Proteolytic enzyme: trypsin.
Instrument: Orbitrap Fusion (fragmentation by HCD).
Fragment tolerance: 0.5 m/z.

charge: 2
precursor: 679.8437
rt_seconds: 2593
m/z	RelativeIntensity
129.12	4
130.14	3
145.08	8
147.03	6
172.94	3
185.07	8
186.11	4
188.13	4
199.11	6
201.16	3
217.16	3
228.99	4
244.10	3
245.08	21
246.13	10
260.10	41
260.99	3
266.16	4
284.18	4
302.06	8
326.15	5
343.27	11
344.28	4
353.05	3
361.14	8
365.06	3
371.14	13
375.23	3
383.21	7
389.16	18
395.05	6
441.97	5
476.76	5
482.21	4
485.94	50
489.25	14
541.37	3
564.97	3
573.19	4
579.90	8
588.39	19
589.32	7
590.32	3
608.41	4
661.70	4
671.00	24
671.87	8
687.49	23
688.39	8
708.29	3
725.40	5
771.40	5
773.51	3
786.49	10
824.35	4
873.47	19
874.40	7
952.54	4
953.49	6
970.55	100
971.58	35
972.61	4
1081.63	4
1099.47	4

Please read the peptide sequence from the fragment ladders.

With a charge of 2+, the precursor at m/z 679.8437 amounts to 1357.673 Da as a neutral molecule.

In the y series, reading runs from the C-terminus and begins at water plus a proton (19.018):
y1 147.03: +128.01 = K/Q
y3 375.23: +228.20 = possibly D + L/I, or E + V, or M + P, or N + N
y4 489.25: +114.02 = N
y5 588.39: +99.14 = V
y6 687.49: +99.10 = V
y7 786.49: +99.00 = V
y8 873.47: +86.98 = S
y9 970.55: +97.08 = P
Beyond the last y ion, up to the whole peptide (MH+): 388.13 = a gap (residues unknown)

b series from the N-terminal end, starting value H+ (1.007):
b2 145.08: +144.07 = possibly G + S
b3 260.10: +115.02 = D
b4 389.16: +129.06 = E
b6 573.19: +184.03 = possibly A + L/I, or P + S
b8 771.40: +198.21 = possibly P + T, or V + V

Together the steps give (144.07 Da)DEPSVVVN(228.20 Da)(K/Q), with each open stretch written as its mass.

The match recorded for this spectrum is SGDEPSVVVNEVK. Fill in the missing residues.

144.07: SG, 144.053 by calculation
228.20: EV, 228.111 by calculation
The whole peptide comes to 1357.673 Da, against 1357.673 measured.

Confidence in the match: secure
Ions assigned: {"147.03": "y1", "375.23": "y3", "489.25": "y4", "588.39": "y5", "687.49": "y6", "786.49": "y7", "873.47": "y8", "970.55": "y9", "485.94": "y9++", "145.08": "b2", "260.10": "b3", "389.16": "b4", "573.19": "b6", "771.40": "b8", "129.12": "y1-H2O", "952.54": "y9-H2O", "953.49": "y9-NH3", "1081.63": "y10-H2O", "371.14": "b4-H2O", "361.14": "a4", "671.00": "precursor-H2O++", "589.32": "y5 isotope", "688.39": "y6 isotope", "874.40": "y8 isotope", "971.58": "y9 isotope"}